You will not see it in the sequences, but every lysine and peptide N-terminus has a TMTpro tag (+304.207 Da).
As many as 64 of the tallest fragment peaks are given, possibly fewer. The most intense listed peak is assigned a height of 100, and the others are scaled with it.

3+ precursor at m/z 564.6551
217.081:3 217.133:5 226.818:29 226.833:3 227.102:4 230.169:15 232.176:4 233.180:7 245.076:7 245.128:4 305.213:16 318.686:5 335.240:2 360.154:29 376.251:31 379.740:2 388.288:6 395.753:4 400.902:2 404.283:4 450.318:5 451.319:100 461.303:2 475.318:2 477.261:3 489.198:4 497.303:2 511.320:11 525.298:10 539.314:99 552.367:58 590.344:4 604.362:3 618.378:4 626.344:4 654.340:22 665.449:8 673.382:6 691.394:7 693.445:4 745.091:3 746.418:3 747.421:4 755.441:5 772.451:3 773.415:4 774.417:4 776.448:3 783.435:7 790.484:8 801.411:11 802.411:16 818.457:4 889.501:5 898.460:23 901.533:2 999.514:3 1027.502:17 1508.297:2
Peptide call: AYPFDELTK
How sure: high, 99%
Modified residues: only the fixed ones
Calculated monoisotopic mass: 1690.9427 Da
Intensity explained: 64%
Backbone bonds with an ion: 7 of 8
Taxon: Bdellovibrio bacteriovorus
Residues whose order the peaks leave open: P3-F4
Fragment annotation: 451.32 -> y(1) | 552.37 -> y(2) | 665.45 -> y(3) | 376.25 -> b(1) | 539.31 -> b(2) | 783.44 -> b(4) | 898.46 -> b(5) | 1027.50 -> b(6) | 511.32 -> a(2) | 755.44 -> a(4) | 999.51 -> a(6) | 217.08 -> int. DE-CO | 217.13 -> int. PF-CO | 245.08 -> int. DE | 245.13 -> int. PF | 360.15 -> int. PFD | 489.20 -> int. PFDE | 305.21 -> tag ion

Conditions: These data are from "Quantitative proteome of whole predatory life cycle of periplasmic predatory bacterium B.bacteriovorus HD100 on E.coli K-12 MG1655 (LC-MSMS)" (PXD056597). The analysed material came from Bdellovibrio bacteriovorus HD100. Recorded for this sample: strain: HD100 and K-12 MG1655; material: cell pellet; genotype: wild type; medium: Ca/HEPES buffer. Proteolysis: trypsin. The mass spectrometer used for acquisition was Orbitrap Fusion Lumos.